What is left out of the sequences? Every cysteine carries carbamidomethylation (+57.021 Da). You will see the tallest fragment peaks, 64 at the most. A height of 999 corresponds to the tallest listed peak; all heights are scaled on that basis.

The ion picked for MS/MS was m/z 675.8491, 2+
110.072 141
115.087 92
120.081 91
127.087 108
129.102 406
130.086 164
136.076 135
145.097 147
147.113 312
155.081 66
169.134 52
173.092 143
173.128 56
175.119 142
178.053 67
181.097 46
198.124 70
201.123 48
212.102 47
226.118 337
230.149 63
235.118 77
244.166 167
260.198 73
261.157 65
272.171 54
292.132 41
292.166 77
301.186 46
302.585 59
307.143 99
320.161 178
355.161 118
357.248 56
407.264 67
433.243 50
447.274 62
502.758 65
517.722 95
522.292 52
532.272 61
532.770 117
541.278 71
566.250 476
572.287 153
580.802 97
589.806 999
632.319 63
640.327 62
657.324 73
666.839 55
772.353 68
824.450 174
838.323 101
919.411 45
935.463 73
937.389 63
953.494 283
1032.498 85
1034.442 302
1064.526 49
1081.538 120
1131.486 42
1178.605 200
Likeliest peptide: ATPQESSKDFLK
P(correct): 99%
Elemental formula: C59H95N15O21; Calculated mass: 1349.6827 Da; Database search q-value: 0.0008; Measured neutral mass: 1349.684 Da
Ions assigned:
120.081 → immonium F
129.102 → y1-H2O+
130.086 → y1-NH3+
145.097 → a2+
147.113 → y1+
155.081 → b2-H2O+
173.092 → b2+
198.124 → internal PQ-CO
226.118 → internal PQ
260.198 → y2+
355.161 → internal PQE
407.264 → y3+
522.292 → y4+
532.272 → y9-H2O++
532.770 → y9-NH3++
541.278 → y9++
580.802 → y10-H2O++
589.806 → y10++
640.327 → y11++
657.324 → internal PQESSK
666.839 → prec-H2O++
824.450 → y7+
953.494 → y8+
1064.526 → y9-NH3+
1178.605 → y10+

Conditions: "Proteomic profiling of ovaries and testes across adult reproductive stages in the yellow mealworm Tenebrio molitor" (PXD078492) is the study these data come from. Sample organism: Tenebrio molitor. Conditions of this sample: material: ovary; time: 1 days post-eclosion. Proteolysis was carried out with trypsin. Acquisition details: instrument Q Exactive HF, fragmentation HCD.